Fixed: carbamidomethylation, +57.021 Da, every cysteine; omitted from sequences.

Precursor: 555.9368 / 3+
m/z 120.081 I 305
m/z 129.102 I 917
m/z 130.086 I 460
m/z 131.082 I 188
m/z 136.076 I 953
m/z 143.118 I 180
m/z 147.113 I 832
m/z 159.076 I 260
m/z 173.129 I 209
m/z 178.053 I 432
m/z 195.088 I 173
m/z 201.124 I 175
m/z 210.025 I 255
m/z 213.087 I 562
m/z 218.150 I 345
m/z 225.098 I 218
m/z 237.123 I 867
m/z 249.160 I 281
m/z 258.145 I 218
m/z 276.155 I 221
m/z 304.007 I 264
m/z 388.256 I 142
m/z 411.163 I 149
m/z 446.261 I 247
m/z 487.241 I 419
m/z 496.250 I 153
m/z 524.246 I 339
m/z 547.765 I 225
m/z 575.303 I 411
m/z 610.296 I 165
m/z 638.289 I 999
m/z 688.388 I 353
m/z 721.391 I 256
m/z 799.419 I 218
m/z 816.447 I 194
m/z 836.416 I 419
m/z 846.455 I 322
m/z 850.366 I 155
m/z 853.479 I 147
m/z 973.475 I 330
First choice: SGEHLNPDQLEAVEK, probability 90%
Mods: none; Molecular formula: C70H112N20O27; Theoretical neutral mass: 1664.8006 Da; Error: -7.2 ppm; Share of listed intensity explained: 43%; Backbone bonds with an ion: 9 of 14; Protein match: Caprin-2 (CAPRIN2, Q6IMN6); Organism: Homo sapiens; Precursor neutral mass: 1664.789 Da
Interpreted peaks: {"129.102": "y1-18", "130.086": "y1-17", "147.113": "y1", "258.145": "y2-18", "276.155": "y2", "411.163": "b4", "446.261": "y4", "496.250": "a5", "524.246": "b5", "575.303": "y5", "610.296": "a6", "638.289": "b6", "688.388": "y6", "799.419": "y7-17", "816.447": "y7", "850.366": "b8"}

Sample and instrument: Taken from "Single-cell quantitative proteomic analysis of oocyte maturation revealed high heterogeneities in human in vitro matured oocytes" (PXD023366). Sample species: Homo sapiens. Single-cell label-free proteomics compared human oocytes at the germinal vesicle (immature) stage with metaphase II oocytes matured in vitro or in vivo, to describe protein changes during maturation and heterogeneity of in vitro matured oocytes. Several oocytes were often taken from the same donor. Cleavage enzyme: trypsin. Fragment spectra were generated by HCD and measured on Q Exactive HF.